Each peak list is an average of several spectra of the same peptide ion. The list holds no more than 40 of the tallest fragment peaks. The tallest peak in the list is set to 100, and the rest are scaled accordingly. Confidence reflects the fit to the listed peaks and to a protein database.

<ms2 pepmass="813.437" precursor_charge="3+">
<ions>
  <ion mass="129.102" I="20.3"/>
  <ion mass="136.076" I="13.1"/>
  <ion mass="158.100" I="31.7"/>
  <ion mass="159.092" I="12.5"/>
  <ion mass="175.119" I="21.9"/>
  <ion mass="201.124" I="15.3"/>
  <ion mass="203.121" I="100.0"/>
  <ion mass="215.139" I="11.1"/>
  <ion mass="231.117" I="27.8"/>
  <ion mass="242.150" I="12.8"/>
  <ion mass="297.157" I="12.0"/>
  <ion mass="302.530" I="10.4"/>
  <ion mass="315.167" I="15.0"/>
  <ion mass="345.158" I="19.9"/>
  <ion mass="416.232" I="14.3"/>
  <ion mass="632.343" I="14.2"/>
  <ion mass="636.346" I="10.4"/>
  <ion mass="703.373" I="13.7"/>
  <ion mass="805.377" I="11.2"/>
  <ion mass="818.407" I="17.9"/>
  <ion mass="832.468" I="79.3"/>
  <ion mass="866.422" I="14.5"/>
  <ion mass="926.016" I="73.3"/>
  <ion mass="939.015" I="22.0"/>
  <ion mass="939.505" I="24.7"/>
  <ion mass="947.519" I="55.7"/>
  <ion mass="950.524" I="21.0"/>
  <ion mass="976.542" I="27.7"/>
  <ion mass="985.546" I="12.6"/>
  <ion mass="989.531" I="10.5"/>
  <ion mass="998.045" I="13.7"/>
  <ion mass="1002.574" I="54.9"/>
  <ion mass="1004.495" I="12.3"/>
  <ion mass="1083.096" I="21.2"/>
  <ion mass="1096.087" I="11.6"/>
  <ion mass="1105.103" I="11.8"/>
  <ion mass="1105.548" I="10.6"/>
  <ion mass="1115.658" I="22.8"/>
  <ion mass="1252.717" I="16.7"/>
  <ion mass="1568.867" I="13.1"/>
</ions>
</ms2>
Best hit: MVGGVT(carb)PGKGGTTHLGLPVFNTVR, 99%
PTMs: carbamylation on T6
Molecular formula: C107H176N32O31S
Theoretical neutral mass: 2437.2900 Da
Matched intensity: 57%
From protein: Succinate--CoA ligase [ADP-forming] subunit alpha (sucD, P0AGE9)
Interpreted peaks: y1 at 175.119, int. TV at 201.124, a2 at 203.121, b2 at 231.117, int. NTV-18 at 297.157, int. NTV at 315.167, b4 at 345.158, y5 at 636.346, y7 at 832.468, y18^2 at 926.016, y9-17 at 985.546, y19-17^2 at 989.531, y19^2 at 998.045, y9 at 1002.574, y22-17^2 at 1096.087, y10 at 1115.658, y11 at 1252.717, y15 at 1568.867

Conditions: The sample analysed here came from Escherichia coli. Spectra were acquired by HCD fragmentation.